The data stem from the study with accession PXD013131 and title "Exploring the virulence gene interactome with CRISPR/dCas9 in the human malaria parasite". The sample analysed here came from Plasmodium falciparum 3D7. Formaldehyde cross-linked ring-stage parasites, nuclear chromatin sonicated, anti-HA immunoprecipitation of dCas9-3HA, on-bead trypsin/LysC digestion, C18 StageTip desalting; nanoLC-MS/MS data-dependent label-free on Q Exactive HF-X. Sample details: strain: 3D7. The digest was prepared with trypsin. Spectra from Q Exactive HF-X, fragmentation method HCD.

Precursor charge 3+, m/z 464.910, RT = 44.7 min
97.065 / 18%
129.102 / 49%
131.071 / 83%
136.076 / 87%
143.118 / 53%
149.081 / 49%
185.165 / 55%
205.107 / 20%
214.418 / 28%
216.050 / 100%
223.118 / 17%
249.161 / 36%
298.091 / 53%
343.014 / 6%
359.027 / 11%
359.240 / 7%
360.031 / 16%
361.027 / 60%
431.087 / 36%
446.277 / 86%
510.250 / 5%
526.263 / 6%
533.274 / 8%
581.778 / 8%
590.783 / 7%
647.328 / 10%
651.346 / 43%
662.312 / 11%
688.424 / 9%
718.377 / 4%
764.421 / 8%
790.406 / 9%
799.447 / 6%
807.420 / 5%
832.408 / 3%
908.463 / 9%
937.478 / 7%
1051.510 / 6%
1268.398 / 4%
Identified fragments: 533.274 (y4), 662.312 (y5 +E), 790.406 (y6 +K), 937.478 (y7 +F), 1051.510 (y8 +N), 526.263 (y8^2), 590.783 (y9^2 +E), 647.328 (y10^2 +I), 129.102 (y1-H2O), 581.778 (y9-H2O^2), 185.165 (a2)
Sequence: VIENFKEWAEK (0.90)
PTMs: none; Molecular formula: C65H97N15O19; Calculated mass: 1391.7085 Da; Intensity explained: 17%; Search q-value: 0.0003; From protein: Protein SEY1 homolog (SEY1, Q8ILT5); Protein positions: 333-343; Protein's organism: Plasmodium falciparum; Measured neutral mass: 1391.708 Da; Residues whose order the peaks leave open: W8-K11